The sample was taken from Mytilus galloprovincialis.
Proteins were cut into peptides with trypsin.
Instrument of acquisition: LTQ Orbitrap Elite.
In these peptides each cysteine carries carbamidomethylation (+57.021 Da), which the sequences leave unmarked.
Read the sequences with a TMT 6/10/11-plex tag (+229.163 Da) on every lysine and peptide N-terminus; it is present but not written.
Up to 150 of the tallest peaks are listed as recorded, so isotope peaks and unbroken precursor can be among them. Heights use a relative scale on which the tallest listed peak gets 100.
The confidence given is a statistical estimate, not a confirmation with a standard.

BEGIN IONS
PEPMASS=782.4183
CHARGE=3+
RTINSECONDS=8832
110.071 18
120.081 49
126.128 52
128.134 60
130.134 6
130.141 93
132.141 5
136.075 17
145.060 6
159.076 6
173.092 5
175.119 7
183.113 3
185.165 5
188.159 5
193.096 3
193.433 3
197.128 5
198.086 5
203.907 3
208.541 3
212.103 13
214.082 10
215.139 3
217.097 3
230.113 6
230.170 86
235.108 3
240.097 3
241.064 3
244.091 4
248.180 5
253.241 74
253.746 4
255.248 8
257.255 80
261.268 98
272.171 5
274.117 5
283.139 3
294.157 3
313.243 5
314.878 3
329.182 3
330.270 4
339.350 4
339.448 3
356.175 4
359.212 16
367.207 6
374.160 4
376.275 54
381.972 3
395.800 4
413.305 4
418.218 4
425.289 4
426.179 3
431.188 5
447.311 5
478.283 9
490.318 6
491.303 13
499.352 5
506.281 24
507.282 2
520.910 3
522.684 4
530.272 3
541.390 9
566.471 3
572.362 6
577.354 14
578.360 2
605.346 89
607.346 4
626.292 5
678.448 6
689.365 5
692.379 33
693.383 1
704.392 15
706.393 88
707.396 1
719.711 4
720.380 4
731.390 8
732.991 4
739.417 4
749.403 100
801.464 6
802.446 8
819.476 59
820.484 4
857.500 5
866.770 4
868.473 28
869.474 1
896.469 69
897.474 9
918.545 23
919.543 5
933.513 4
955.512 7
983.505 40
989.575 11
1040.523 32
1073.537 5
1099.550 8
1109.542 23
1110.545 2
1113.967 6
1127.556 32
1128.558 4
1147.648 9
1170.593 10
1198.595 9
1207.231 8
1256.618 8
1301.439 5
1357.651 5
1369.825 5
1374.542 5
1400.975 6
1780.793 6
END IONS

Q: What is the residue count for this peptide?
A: 19 residues in total.

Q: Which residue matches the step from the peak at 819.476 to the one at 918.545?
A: The gap equals 99.069 and corresponds to valine (V), which has a residue mass of 99.068.

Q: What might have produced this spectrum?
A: EFVSGFSGSAGTAVITNDK
Conf.: 0.99

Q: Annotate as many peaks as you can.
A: 120.081 Imm-F; 126.128 reporter; 128.134 reporter; 130.134 reporter; 130.141 reporter; 145.060 SG internal; 159.076 SA internal; 173.092 TA internal; 197.128 IT-H2O internal; 212.103 AGT-H2O internal; 215.139 IT internal; 217.097 FS-H2O internal; 230.113 AGT internal; 230.170 cleaved tag; 235.108 FS internal; 329.182 ITN internal; 359.212 b1; 376.275 y1; 478.283 a2; 491.303 y2; 506.281 b2; 507.282 b2+i; 577.354 a3; 578.360 a3+i; 605.346 b3; 689.365 y4-NH3; 692.379 b4; 693.383 b4+i; 706.393 y4; 707.396 y4+i; 731.390 b5-H2O; 749.403 b5; 801.464 y5-H2O; 802.446 y5-NH3; 819.476 y5; 820.484 y5+i; 868.473 a6; 869.474 a6+i; 896.469 b6; 897.474 b6+i; 918.545 y6; 919.543 y6+i; 955.512 a7; 983.505 b7; 989.575 y7; 1040.523 b8; 1109.542 b9-H2O; 1110.545 b9-H2O+i; 1127.556 b9; 1128.558 b9+i; 1147.648 y9; 1170.593 a10; 1198.595 b10

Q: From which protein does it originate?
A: Xaa-Pro aminopeptidase (MGAL_10B018740, A0A8B6CGA1), residues 51 to 69; it is shared, with other genes numbering 1.

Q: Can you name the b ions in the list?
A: b1, b2, b3, b4, b5, b6, b7, b8, b9 and b10.

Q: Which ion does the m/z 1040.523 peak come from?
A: Ion: b8. m/z: 1040.523. Corresponds to the first 8 residues (EFVSGFSG), charge 1+.

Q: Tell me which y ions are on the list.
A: y1, y2, y4, y5, y6, y7 and y9.